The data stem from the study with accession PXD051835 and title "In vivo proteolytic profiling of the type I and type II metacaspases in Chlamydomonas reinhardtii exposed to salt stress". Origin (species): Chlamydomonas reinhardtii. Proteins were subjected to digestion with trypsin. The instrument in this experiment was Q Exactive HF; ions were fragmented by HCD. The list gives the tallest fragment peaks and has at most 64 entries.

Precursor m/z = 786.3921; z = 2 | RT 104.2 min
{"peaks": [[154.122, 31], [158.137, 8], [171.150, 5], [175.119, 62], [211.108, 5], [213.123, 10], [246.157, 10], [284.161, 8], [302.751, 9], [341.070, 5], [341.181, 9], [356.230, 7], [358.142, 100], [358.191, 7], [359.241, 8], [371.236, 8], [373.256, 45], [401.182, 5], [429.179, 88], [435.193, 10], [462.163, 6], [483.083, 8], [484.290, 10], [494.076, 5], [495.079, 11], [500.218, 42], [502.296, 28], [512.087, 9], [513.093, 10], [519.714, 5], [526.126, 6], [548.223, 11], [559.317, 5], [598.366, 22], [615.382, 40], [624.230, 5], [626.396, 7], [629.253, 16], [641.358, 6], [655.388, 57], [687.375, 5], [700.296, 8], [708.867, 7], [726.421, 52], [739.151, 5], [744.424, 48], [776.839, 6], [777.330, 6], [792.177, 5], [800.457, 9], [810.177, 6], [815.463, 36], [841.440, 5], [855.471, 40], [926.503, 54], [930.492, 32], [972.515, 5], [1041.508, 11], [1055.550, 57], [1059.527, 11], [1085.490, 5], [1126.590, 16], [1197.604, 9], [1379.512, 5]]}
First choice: QVM(ox)AAEAEAGPAALAR
Assignment confidence: 99%
Calculated mass: 1570.7773 Da; Backbone bonds with an ion: 11 of 15; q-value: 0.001; Taxon: Chlamydomonas reinhardtii; Precursor neutral mass: 1570.770 Da; Order not shown by the fragments: Q1-M3, P11-A13
Peaks accounted for:
- y(1), 175.119
- b(2)-NH3, 211.108
- y(2), 246.157
- b(3)-NH3, 358.142
- y(3), 359.241
- b(4)-NH3, 429.179
- y(5)-NH3, 484.290
- b(5)-NH3, 500.218
- y(6), 598.366
- b(6)-NH3, 629.253
- y(7), 655.388
- b(7)-NH3, 700.296
- y(8), 726.421
- y(9), 855.471
- y(10), 926.503
- y(11), 1055.550
- y(12), 1126.590
- y(13), 1197.604